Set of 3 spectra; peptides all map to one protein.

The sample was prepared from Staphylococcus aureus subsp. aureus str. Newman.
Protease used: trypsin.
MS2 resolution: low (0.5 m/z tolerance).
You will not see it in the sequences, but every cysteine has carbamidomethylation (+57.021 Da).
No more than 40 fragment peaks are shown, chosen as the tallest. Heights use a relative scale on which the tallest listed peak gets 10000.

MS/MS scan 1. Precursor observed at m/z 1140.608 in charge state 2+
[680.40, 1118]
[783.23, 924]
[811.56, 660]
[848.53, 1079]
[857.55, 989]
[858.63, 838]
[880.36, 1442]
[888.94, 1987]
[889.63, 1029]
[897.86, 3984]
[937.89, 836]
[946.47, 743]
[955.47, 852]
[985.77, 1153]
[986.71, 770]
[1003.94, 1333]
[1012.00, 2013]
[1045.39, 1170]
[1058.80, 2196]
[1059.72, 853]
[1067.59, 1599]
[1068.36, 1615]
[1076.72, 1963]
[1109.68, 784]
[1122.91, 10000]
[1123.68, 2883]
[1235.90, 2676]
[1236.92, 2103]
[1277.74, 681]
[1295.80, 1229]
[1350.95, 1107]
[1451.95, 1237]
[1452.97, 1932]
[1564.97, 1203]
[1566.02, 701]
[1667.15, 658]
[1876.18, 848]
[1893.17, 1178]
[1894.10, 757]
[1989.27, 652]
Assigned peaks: 857.55 = y7, 985.77 = y8, 1122.91 = y9, 1235.90 = y10, 1350.95 = y11, 1451.95 = y12, 1564.97 = y13, 783.23 = y13^2, 897.86 = y15^2, 955.47 = y16^2, 1012.00 = y17^2, 1045.39 = b9, 1295.80 = b11, 1667.15 = b14, 1893.17 = b16, 1003.94 = b17^2, 888.94 = y15-H2O^2, 811.56 = b7-H2O, 1277.74 = b11-H2O, 1876.18 = b16-NH3, 1989.27 = b17-NH3, 986.71 = y8 iso1, 1236.92 = y10 iso1, 1566.02 = y13 iso1, 1894.10 = b16 iso1
Leading candidate: EELDQTLTDLHKENLLLQK (confident)

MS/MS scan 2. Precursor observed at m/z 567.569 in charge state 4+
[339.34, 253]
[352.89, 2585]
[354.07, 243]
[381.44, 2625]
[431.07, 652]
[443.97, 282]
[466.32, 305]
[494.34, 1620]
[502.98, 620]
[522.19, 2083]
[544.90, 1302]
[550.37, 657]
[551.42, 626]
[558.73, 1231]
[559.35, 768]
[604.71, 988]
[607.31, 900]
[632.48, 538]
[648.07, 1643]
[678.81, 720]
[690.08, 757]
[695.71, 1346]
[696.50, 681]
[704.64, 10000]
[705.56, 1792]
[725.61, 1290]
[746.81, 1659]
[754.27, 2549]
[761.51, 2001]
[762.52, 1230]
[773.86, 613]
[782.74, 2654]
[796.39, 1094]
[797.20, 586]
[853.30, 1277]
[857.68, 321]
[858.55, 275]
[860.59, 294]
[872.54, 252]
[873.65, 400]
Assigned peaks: 494.34 = y4, 607.31 = y5, 352.89 = y6^2, 761.51 = y7, 381.44 = y7^2, 860.59 = y8, 746.81 = y14^2, 796.39 = y15^2, 853.30 = y16^2, 648.07 = b12^2, 754.27 = b14^2, 782.74 = b15^2, 872.54 = b8-H2O, 704.64 = b13^2 or y6, 762.52 = y7 iso1
Leading candidate: YAQSLNVNAHPVIVGPITFVK (confident)

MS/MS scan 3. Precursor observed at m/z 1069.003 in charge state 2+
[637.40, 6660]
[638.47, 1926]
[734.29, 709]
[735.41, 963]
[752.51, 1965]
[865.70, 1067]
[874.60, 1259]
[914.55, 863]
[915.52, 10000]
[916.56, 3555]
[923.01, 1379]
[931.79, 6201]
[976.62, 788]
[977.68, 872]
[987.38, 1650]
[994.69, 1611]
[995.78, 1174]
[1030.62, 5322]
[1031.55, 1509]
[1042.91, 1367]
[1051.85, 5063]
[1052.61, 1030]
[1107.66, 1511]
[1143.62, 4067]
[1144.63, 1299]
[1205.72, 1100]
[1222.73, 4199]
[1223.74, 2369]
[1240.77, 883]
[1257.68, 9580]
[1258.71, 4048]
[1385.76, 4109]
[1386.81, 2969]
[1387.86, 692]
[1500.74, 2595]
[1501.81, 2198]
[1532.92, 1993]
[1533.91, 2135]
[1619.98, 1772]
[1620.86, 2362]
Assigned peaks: 637.40 = y5, 915.52 = y7, 1030.62 = y8, 1143.62 = y9, 1257.68 = y10, 1385.76 = y11, 1532.92 = y12, 1619.98 = y13, 874.60 = y14^2, 931.79 = y15^2, 994.69 = b8, 1107.66 = b9, 1222.73 = b10, 1500.74 = b12, 865.70 = y14-H2O^2, 734.29 = b6-H2O, 976.62 = b8-H2O, 1205.72 = b10-NH3, 735.41 = b6-NH3 or y6-NH3, 752.51 = y6 or b6, 638.47 = y5 iso1, 916.56 = y7 iso1, 1031.55 = y8 iso1, 1144.63 = y9 iso1, 1223.74 = b10 iso1, 1258.71 = y10 iso1, 1386.81 = y11 iso1, 1501.81 = b12 iso1, 1533.91 = y12 iso1
Leading candidate: FQNQSFKNLDYDFESVR (confident)

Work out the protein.
5-methyltetrahydropteroyltriglutamate--homocysteine methyltransferase (metE, A6QE38).

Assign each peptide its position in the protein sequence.
EELDQTLTDLHKENLLLQK (35-53), YAQSLNVNAHPVIVGPITFVK (143-163), FQNQSFKNLDYDFESVR (376-392).

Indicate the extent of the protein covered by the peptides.
57 out of 742 residues (8%).